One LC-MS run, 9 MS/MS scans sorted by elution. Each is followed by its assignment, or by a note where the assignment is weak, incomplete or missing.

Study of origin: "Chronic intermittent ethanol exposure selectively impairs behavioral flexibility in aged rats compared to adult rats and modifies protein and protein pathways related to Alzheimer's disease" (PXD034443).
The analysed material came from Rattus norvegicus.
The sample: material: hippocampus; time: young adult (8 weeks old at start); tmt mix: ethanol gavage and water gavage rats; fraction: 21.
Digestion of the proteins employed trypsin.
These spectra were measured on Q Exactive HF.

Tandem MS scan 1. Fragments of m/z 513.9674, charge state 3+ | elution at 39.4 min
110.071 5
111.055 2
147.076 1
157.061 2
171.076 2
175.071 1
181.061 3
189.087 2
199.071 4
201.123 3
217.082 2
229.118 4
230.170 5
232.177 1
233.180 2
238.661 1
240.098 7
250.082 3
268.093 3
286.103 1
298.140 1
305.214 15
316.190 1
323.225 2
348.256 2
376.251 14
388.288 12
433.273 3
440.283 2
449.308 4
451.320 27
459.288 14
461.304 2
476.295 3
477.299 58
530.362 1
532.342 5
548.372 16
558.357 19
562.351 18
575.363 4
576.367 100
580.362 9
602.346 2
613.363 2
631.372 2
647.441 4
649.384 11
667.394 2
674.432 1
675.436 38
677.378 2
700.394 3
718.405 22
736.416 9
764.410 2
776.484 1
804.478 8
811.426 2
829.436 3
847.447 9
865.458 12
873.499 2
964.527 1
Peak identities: 451.320 y1; 580.362 y2; 649.384 y3; 736.416 y4; 865.458 y5; 964.527 y6; 376.251 b1; 477.299 b2; 576.367 b3; 675.436 b4; 804.478 b5; 562.351 y2-H2O; 631.372 y3-H2O; 316.190 y3-H2O^2; 718.405 y4-H2O; 847.447 y5-H2O; 459.288 b2-H2O; 558.357 b3-H2O; 873.499 b6-H2O; 348.256 a1; 449.308 a2; 548.372 a3; 647.441 a4; 776.484 a5; 157.061 internal-SS[Dehydrated]; 171.076 internal-S[Dehydrated]E-CO; 181.061 internal-S[Dehydrated]E-H2O; 189.087 internal-ES-CO; 199.071 internal-S[Dehydrated]E; 201.123 internal-TV; 217.082 internal-ES; 229.118 internal-VE; 268.093 internal-ESS[Dehydrated]-H2O; 286.103 internal-ESS[Dehydrated]; 305.214 intact tag
Best match: [TMTpro]-ATVVESS[Dehydrated]EK[TMTpro], 60%; else [TMTpro]-ATVVES[Dehydrated]SEK[TMTpro], 30%

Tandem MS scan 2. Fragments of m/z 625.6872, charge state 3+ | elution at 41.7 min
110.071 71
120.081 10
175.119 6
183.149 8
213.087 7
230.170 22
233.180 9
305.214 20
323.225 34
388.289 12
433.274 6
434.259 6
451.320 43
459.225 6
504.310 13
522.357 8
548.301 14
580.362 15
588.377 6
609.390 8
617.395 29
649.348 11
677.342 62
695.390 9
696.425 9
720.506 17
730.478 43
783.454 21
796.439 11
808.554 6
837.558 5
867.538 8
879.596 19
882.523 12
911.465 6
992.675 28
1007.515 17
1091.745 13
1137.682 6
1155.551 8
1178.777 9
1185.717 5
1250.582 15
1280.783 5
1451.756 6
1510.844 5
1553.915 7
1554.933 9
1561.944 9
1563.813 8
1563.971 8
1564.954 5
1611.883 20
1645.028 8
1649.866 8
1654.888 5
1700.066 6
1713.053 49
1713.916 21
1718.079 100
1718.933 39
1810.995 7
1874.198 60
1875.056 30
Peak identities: 451.320 y1; 580.362 y2; 695.390 y3; 796.439 y4; 911.465 y5; 433.274 b1; 504.310 b2; 617.395 b3; 730.478 b4; 867.538 b5; 1875.056 precursor; 110.071 H immonium; 305.214 intact tag
Best match: [TMTpro]-QAILHPDTN[Deamidated]EK[TMTpro], 99%

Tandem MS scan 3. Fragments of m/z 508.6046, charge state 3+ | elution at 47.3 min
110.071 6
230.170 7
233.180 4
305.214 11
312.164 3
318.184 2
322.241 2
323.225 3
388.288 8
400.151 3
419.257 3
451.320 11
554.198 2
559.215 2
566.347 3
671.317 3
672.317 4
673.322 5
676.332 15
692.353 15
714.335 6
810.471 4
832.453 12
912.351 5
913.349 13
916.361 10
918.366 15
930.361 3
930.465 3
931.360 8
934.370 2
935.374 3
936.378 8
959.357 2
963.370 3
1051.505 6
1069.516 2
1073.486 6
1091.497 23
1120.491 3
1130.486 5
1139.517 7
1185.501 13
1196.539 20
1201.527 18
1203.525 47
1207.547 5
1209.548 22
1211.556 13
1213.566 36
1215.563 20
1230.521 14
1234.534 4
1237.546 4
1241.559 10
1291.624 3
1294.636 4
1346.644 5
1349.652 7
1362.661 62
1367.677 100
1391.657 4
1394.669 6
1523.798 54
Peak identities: 451.320 y1; 566.347 y2; 810.471 y4; 419.257 b1; 714.335 b4; 1073.486 b7; 1523.798 precursor; 305.214 intact tag
Best match: [TMTpro]-NASDMIDK[TMTpro] plus a sodium ion in place of a proton (+21.982 Da), site not determined, 30%

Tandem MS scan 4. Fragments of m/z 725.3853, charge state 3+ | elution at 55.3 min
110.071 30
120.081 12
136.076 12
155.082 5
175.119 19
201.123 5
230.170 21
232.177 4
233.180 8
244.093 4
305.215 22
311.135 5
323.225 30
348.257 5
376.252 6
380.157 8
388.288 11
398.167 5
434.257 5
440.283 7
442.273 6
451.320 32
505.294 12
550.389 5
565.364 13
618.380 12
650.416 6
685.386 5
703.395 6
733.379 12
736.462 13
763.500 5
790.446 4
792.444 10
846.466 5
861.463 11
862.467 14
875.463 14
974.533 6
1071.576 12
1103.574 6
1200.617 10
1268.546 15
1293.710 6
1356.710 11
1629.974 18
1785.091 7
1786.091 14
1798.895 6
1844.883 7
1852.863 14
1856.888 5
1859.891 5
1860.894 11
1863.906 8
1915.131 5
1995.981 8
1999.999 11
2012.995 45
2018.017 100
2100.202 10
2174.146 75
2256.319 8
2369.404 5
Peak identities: 175.119 y1; 736.462 y3; 1071.576 y6; 1200.617 y7; 1356.710 y9; 1798.895 y13; 376.252 b1; 875.463 b6; 974.533 b7; 1103.574 b8; 348.257 a1; 2174.146 precursor; 136.076 Y immonium; 305.215 intact tag
Best match: [TMTpro]-AMDT[Dehydrated]LGVEYGDK[TMTpro]ER, 60%; else [TMTpro]-AMD[Dehydrated]TLGVEYGDK[TMTpro]ER, 30%

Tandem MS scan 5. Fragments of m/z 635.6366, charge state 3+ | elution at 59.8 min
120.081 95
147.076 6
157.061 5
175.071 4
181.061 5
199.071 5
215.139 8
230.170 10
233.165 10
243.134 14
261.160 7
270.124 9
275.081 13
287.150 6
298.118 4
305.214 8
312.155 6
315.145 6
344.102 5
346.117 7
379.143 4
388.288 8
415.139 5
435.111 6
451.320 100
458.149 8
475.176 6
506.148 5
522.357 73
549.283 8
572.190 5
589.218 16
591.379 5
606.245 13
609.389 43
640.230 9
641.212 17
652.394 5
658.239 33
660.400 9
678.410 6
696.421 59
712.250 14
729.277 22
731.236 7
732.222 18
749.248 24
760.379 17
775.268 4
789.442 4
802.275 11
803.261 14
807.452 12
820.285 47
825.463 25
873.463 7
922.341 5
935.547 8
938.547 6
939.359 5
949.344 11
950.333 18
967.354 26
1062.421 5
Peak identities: 451.320 y1; 522.357 y2; 609.389 y3; 696.421 y4; 825.463 y5; 938.547 y6; 315.145 b2; 475.176 b3; 589.218 b4; 749.248 b5; 820.285 b6; 967.354 b7; 591.379 y3-H2O; 678.410 y4-H2O; 807.452 y5-H2O; 298.118 b2-NH3; 458.149 b3-NH3; 572.190 b4-NH3; 731.236 b5-H2O; 732.222 b5-NH3; 802.275 b6-H2O; 803.261 b6-NH3; 949.344 b7-H2O; 950.333 b7-NH3; 1062.421 b8-H2O; 287.150 a2; 939.359 a7; 147.076 internal-SS-CO; 157.061 internal-SS-H2O; 175.071 internal-SS; 215.139 internal-LE-CO; 233.165 internal-FL-CO; 243.134 internal-LE; 261.160 internal-FL; 275.081 internal-C[Carbamidomethyl]N; 346.117 internal-NC[Carbamidomethyl]A; 379.143 internal-C[Carbamidomethyl]AF; 435.111 internal-C[Carbamidomethyl]NC[Carbamidomethyl]; 506.148 internal-C[Carbamidomethyl]NC[Carbamidomethyl]A; 120.081 F immonium; 305.214 intact tag
Best match: QWC[Carbamidomethyl]NC[Carbamidomethyl]AFLESSAK[TMTpro], 99%

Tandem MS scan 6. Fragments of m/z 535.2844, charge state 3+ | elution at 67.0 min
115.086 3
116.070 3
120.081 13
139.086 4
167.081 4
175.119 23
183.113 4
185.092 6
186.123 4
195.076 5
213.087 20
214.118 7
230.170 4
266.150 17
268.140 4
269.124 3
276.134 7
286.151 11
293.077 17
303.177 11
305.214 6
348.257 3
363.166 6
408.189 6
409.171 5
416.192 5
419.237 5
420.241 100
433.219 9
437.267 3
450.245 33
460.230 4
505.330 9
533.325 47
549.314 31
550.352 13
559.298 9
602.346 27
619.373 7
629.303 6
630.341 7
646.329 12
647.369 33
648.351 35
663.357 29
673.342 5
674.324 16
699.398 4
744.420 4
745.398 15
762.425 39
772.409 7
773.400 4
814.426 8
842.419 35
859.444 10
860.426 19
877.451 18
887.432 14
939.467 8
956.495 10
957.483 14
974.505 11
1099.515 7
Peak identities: 175.119 y1; 303.177 y2; 450.245 y3; 549.314 y4; 663.357 y5; 762.425 y6; 877.451 y7; 974.505 y8; 420.241 b1; 533.325 b2; 630.341 b3; 842.419 b5; 286.151 y2-NH3; 433.219 y3-NH3; 646.329 y5-NH3; 745.398 y6-NH3; 859.444 y7-H2O; 860.426 y7-NH3; 956.495 y8-H2O; 957.483 y8-NH3; 505.330 a2; 602.346 a3; 814.426 a5; 167.081 internal-N[Ammonia-loss]P-CO; 185.092 internal-PD-CO; 186.123 internal-VN-CO; 195.076 internal-N[Ammonia-loss]P; 213.087 internal-PD; 214.118 internal-VN; 276.134 internal-FQ; 409.171 internal-N[Ammonia-loss]PDV; 120.081 F immonium; 305.214 intact tag
Best match: [TMTpro]-DLN[Ammonia-loss]PDVNVFQR, 60%

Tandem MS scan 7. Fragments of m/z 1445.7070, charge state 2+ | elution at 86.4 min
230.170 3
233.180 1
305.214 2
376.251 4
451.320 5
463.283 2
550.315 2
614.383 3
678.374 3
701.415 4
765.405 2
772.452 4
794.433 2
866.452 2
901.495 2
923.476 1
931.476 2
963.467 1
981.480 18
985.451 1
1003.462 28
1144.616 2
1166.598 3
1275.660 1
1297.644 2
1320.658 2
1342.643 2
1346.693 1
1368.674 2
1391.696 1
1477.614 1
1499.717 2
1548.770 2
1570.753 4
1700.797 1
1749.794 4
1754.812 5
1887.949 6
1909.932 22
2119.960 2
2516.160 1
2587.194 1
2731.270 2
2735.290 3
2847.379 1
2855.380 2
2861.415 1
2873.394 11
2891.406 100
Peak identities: 451.320 y1; 614.383 y2; 701.415 y3; 772.452 y4; 923.476 y5; 1166.598 y8; 1297.644 y9; 1368.674 y10; 1499.717 y11; 1570.753 y12; 1909.932 y15; 376.251 b1; 463.283 b2; 550.315 b3; 678.374 b4; 765.405 b5; 866.452 b6; 981.480 b7; 1320.658 b10; 1391.696 b11; 963.467 b7-H2O; 305.214 intact tag
Best match: [TMTpro]-ASSQSTDPLEAMAMGSVEASYK[TMTpro] plus a sodium ion in place of a proton (+21.982 Da), site not determined, 90%

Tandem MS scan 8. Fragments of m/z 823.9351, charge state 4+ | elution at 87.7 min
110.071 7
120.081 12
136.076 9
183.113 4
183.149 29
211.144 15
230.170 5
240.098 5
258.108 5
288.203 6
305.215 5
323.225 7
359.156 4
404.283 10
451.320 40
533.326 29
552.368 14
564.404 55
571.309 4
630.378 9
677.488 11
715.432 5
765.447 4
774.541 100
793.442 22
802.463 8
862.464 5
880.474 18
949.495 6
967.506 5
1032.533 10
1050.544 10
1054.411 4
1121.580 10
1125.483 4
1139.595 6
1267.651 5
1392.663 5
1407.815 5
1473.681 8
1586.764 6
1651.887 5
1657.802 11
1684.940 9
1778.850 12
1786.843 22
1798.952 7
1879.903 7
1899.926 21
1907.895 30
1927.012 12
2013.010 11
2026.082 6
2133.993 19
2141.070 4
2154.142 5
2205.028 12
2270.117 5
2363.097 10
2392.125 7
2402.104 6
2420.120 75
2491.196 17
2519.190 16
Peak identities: 451.320 y1; 564.404 y2; 677.488 y3; 774.541 y4; 1651.887 y13; 1798.952 y14; 1927.012 y15; 2026.082 y16; 2154.142 y17; 404.283 b1; 533.326 b2; 630.378 b3; 793.442 b4; 880.474 b5; 967.506 b6; 1139.595 b8; 1267.651 b9; 1907.895 b14; 2133.993 b16; 2205.028 b17; 2363.097 b19; 2420.120 b20; 2519.190 b21; 862.464 b5-H2O; 949.495 b6-H2O; 1050.544 b7-H2O; 1121.580 b8-H2O; 2402.104 b20-H2O; 765.447 a4; 1879.903 a14; 2392.125 a20; 2491.196 a21; 183.149 internal-PI-CO; 211.144 internal-PI; 359.156 internal-EATG; 120.081 F immonium; 136.076 Y immonium; 305.215 intact tag
Best match: [TMTpro]-VEPYSSTAQVQFDEPEATGGVPILK[TMTpro] with a sodium ion in place of a proton (+21.982 Da); the site is not settled, 90%

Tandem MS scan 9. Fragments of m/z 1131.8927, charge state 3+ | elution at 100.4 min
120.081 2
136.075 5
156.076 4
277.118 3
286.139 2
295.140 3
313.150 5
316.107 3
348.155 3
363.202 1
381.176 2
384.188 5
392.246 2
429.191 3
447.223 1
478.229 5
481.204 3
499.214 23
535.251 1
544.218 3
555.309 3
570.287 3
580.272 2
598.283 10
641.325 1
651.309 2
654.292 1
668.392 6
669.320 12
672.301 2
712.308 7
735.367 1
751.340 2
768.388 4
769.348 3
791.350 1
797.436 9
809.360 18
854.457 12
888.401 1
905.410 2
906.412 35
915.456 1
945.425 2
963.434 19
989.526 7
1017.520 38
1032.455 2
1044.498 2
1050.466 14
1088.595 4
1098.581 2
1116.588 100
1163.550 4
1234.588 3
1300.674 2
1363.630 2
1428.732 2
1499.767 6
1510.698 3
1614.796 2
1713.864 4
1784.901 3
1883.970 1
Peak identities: 156.076 y1; 316.107 y2; 429.191 y3; 544.218 y4; 712.308 y6; 809.360 y7; 906.412 y8; 963.434 y9; 1050.466 y10; 1163.550 y11; 1234.588 y12; 1363.630 y13; 1510.698 y14; 392.246 b1; 555.309 b2; 668.392 b3; 797.436 b4; 854.457 b5; 1017.520 b6; 1116.588 b7; 1300.674 b9; 1428.732 b10; 1499.767 b11; 1614.796 b12; 1713.864 b13; 1784.901 b14; 1883.970 b15; 791.350 y7-H2O; 888.401 y8-H2O; 945.425 y9-H2O; 1032.455 y10-H2O; 1098.581 b7-H2O; 989.526 a6; 1088.595 a7; 277.118 internal-FE; 286.139 internal-ADV; 295.140 internal-PSQ-H2O; 313.150 internal-PSQ; 348.155 internal-FEA; 363.202 internal-PPPA; 381.176 internal-PPAD; 384.188 internal-PSQA; 447.223 internal-YVPS; 478.229 internal-PPPAD; 499.214 internal-PSQAD; 598.283 internal-PSQADV; 654.292 internal-PPADLC[Carbamidomethyl]; 120.081 F immonium; 136.075 Y immonium
Best match: [TMTpro]-SYIEGYVPSQADVAVFEAISGPPPADLC[Carbamidomethyl]H, 99%